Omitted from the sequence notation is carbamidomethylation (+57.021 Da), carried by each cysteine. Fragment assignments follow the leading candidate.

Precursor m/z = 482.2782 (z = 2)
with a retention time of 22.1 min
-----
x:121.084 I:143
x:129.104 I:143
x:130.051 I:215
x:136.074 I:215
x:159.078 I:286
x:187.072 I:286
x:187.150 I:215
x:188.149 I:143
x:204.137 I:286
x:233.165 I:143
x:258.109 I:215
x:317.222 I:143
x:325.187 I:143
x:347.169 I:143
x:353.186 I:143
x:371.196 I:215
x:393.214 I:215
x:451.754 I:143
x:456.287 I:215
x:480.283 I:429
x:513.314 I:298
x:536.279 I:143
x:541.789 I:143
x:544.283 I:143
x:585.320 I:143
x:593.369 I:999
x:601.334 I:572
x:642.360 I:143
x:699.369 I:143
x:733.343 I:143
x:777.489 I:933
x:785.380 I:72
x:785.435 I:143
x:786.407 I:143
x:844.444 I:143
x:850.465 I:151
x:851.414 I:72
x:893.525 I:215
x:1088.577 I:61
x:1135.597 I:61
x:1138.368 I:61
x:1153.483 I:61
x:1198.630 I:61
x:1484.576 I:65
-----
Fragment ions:
  129.104 y1-H2O
  136.074 Y immonium
  159.078 a2
  187.072 b2
  204.137 y2
  258.109 b3
  317.222 y3
  353.186 b4-H2O
  371.196 b4
  480.283 y4
  593.369 y5
  777.489 y7
Likeliest peptide: ADALLYLGK (very strong)
PTMs: none | Formula: C45H74N10O13 | Error: -1.9 ppm | Matched intensity: 47% | Cleavages seen: 6 of 8 | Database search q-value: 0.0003

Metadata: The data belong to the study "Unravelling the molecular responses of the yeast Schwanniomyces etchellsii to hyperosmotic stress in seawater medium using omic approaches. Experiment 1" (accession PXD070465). Sample details: organism: Schwanniomyces etchellsii; strain: CECT 11406; material: yeast cells. Peptides were produced with trypsin as the protease. Tandem mass spectra were obtained on TripleTOF 6600+.